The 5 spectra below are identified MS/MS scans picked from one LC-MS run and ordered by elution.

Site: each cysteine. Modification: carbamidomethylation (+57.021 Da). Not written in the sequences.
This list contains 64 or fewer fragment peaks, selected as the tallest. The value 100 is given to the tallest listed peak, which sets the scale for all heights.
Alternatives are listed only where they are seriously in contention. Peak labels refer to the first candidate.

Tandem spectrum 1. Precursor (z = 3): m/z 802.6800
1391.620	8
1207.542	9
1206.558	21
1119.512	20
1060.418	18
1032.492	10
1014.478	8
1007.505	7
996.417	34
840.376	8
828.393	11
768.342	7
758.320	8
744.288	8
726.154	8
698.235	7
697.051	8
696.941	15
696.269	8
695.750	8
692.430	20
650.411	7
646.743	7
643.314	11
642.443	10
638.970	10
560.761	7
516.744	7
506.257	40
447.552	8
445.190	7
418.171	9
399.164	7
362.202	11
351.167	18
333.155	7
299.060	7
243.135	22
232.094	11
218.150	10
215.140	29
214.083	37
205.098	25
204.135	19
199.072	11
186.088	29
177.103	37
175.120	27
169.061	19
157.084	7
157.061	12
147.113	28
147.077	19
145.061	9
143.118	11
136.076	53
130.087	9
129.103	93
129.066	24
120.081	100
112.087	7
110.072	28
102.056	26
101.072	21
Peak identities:
ion	m/z
imm Q	101.07
imm H	110.07
imm F	120.08
y(1)-H2O	129.10
y(1)-NH3	130.09
imm Y	136.08
int SG	145.06
a(2)	147.08
y(1)	147.11
b(2)-H2O	157.06
int GF-CO	177.10
int GQ	186.09
y(2)	204.14
int GF	205.10
b(3)-H2O	214.08
b(3)	232.09
int FGQ	333.16
y(4)	362.20
b(5)-H2O	418.17
y(6)	506.26
y(11)^2	516.74
y(7)	643.31
y(17)^2	768.34
y(9)	828.39
y(19)^2	840.38
y(11)-H2O	1014.48
y(11)	1032.49
y(12)	1119.51
y(13)	1206.56
y(15)	1391.62
Candidate: SSGFGQYGSGSGQSSGFGQHGSGTGK (99%)
Bond coverage: 13 of 25

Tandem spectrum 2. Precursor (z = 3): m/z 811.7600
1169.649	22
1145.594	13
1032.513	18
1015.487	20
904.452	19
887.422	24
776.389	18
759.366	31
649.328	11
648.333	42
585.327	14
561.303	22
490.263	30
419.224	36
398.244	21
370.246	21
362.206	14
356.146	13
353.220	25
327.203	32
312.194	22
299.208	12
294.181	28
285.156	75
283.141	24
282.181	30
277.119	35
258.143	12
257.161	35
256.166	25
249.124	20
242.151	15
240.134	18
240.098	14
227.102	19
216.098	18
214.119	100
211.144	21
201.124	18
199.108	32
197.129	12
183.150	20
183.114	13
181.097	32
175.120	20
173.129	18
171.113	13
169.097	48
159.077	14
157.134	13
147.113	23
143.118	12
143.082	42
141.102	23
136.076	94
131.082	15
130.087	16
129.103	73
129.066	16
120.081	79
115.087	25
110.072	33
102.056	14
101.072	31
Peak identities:
ion	m/z
imm Q	101.07
a(2)	115.09
int AG	129.07
y(1)-H2O	129.10
y(1)-NH3	130.09
int SA-CO	131.08
imm Y	136.08
b(2)	143.08
y(1)	147.11
int SA	159.08
int PT-CO	171.11
int SL-CO	173.13
int PT-H2O	181.10
int SL-H2O	183.11
int LP-CO	183.15
int PT	199.11
int SL	201.12
int LP	211.14
b(3)	214.12
int QS	216.10
int LQ	242.15
int AAL	256.17
y(2)-H2O	257.16
y(2)-NH3	258.14
int ALP	282.18
b(4)	285.16
int LPT-H2O	294.18
int LPT	312.19
int AAAL	327.20
int AALP	353.22
y(3)	362.21
a(5)	370.25
b(5)	398.24
y(4)	419.22
y(5)	490.26
y(6)	561.30
y(7)	648.33
y(8)-NH3	759.37
y(8)	776.39
y(9)-NH3	887.42
y(9)	904.45
y(10)-NH3	1015.49
y(10)	1032.51
y(11)	1145.59
Candidate: AAAALPTLYSQ[+0.9840]SLLQQQSAAGSQK (90%) or AAAALPTLYSQSLLQQQSAAGSQK at M+1 (10%)
Bond coverage: 14 of 23

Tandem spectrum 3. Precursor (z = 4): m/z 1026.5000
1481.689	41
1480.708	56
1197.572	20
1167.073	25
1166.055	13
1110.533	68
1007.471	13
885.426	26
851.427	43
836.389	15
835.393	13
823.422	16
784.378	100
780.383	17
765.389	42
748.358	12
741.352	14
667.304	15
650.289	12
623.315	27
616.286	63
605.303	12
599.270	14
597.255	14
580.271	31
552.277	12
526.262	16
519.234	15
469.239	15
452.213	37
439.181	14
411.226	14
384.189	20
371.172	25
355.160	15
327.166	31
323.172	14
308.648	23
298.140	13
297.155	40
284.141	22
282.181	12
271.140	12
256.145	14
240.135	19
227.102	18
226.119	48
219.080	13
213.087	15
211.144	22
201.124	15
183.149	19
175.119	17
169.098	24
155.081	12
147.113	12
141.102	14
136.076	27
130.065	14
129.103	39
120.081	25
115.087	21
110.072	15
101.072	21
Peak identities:
ion	m/z
imm Q	101.07
a(2)	115.09
y(1)	175.12
b(3)	240.14
int PLA	282.18
int PAQ	297.16
int PEA	298.14
y(5)^2	308.65
int PPQ	323.17
int PQT	327.17
int PQE	355.16
int PWS	371.17
int PAQS	384.19
int PLAE	411.23
int PDPE	439.18
int EPPQ	452.21
y(4)	519.23
b(6)	526.26
int PAQSPA	552.28
int PPQEQ	580.27
int PDPEAS	597.26
b(7)-H2O	605.30
y(5)	616.29
b(7)	623.32
int PPQEQS	667.30
b(9)-NH3	748.36
b(9)	765.39
y(7)	784.38
y(8)	885.43
y(10)	1110.53
y(21)^2	1166.06
y(11)	1197.57
y(13)	1480.71
Candidate: AAPAQSPAAPDPEASPLAEPPQEQSLAPWSPQTPAPPCSR at M+1 (90%)
Bond coverage: 13 of 39

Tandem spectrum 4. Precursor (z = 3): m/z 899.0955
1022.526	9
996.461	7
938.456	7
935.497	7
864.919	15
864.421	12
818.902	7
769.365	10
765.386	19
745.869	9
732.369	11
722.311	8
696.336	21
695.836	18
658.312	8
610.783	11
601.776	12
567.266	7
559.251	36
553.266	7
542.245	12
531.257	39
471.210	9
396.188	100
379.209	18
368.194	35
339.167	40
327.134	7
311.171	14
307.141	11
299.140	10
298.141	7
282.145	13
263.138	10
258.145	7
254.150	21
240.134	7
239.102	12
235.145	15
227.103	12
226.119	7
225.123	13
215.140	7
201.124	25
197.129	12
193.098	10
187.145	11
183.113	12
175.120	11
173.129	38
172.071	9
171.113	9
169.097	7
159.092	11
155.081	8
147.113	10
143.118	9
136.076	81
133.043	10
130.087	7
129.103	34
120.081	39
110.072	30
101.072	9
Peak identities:
ion	m/z
imm Q	101.07
imm H	110.07
imm F	120.08
imm Y	136.08
int LG-CO	143.12
int PG	155.08
int LG	171.11
int GGG	172.07
int SL-CO	173.13
int SL-H2O	183.11
a(2)	197.13
int SL	201.12
b(2)	225.12
int PGA	226.12
int YV-CO	235.15
y(2)	239.10
int SLG-H2O	240.13
a(3)	254.15
int SLG	258.15
int YV	263.14
b(3)	282.15
int YY-CO	299.14
a(4)	311.17
int YY	327.13
b(4)	339.17
a(5)	368.19
b(5)	396.19
a(6)	531.26
b(6)	559.25
b(7)	722.31
y(7)	732.37
y(16)^2	864.42
y(16)^2+i	864.92
Candidate: [-17.0265]-QLGGGYYVFPGASHNRFEHSLGVGY (90%)
Bond coverage: 9 of 24

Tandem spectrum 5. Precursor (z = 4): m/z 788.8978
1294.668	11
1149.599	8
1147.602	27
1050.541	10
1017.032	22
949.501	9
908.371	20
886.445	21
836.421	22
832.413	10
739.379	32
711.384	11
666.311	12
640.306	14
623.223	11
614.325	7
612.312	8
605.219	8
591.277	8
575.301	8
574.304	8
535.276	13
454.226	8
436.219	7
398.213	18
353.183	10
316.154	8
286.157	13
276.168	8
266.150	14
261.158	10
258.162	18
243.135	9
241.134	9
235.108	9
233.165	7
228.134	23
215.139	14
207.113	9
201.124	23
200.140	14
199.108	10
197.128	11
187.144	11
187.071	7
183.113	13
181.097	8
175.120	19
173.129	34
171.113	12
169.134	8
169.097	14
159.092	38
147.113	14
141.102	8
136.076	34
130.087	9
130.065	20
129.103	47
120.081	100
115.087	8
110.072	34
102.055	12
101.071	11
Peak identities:
ion	m/z
imm H	110.07
imm F	120.08
y(1)-H2O	129.10
y(1)-NH3	130.09
int PA-CO	141.10
y(1)	147.11
imm W	159.09
int PA	169.10
int VP-CO	169.13
int LG	171.11
int PT-H2O	181.10
int AD	187.07
int TL-CO	187.14
int VP	197.13
int PT	199.11
int SF-CO	207.11
int TL	215.14
int SF	235.11
a(2)	258.16
y(2)	261.16
int PPA	266.15
b(2)	286.16
int PPAS	353.18
y(3)	398.21
int PPAST	454.23
y(4)	535.28
y(10)^2	574.30
int PPASTW	640.31
y(5)	666.31
y(19)^3	711.38
y(14)-NH3^2	832.41
y(7)	836.42
b(8)	908.37
y(8)	949.50
y(18)^2	1017.03
y(9)	1050.54
y(10)	1147.60
y(11)	1294.67
Candidate: WVSFADSDIVPPASTWVFPTLGIMHHNK (99%)
Bond coverage: 14 of 27

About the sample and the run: Source species: Homo sapiens. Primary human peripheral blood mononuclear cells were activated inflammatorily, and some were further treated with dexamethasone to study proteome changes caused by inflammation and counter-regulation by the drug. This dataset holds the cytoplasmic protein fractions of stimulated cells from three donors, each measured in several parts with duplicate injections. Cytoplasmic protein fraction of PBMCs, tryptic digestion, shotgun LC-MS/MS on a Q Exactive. Experimental condition: material: peripheral blood mononuclear cells; treatment: inflammatory stimulation; extract: cytoplasmic protein fraction; method: Q Exactive, shotgun LC-MS/MS. Fragmentation by HCD.